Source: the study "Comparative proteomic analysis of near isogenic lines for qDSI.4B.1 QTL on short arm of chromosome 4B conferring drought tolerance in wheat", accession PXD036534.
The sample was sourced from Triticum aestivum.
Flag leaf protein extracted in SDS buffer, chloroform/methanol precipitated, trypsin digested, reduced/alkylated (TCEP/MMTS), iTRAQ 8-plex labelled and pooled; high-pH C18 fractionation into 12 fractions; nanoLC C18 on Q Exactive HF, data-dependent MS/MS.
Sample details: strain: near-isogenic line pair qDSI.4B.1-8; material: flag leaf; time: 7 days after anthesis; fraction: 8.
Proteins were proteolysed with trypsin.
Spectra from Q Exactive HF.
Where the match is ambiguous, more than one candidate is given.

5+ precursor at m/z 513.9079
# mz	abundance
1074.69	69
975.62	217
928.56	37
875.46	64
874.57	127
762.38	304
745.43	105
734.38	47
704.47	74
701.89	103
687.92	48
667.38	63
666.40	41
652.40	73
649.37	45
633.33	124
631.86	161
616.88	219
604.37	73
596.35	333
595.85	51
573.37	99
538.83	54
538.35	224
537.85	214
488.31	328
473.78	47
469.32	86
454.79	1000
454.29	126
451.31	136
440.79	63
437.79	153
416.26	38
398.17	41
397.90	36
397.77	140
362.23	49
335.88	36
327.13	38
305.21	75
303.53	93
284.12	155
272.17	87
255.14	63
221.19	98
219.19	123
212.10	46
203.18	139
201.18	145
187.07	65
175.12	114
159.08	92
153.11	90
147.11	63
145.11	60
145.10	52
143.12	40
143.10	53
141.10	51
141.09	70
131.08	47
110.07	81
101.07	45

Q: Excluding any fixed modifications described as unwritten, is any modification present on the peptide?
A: Yes, namely an iTRAQ 8-plex tag on the N-terminus, an iTRAQ 8-plex tag on K2 and an iTRAQ 8-plex tag on K15.

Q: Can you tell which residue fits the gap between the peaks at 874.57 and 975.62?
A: The match is threonine (T): gap 101.05, residue mass 101.05.

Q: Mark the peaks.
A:
175.12 y1
272.17 y2
704.47 y3
874.57 y5
437.79 y5²⁺
975.62 y6
488.31 y6²⁺
1074.69 y7
537.85 y7²⁺
573.37 y8²⁺
616.88 y9²⁺
652.40 y10²⁺
687.92 y11²⁺
745.43 y12²⁺
362.23 b1
397.77 b2²⁺
454.79 b3²⁺
538.83 b5²⁺
596.35 b6²⁺
631.86 b7²⁺
667.38 b8²⁺
255.14 y2-NH3
701.89 b9-H2O²⁺
131.08 int(AS-CO)
159.08 int(AS)
187.07 int(AD)
212.10 int(NP)
284.12 int(PAD)
398.17 int(NPAD)
305.21 intact tag
538.35 y7²⁺ isotope

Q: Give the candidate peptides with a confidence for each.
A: (itraq8)-GK(itraq8)NPADAASAVTGIK(itraq8)PR (prob. 99%)

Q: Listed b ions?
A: b1, b2, b3, b5, b6, b7 and b8.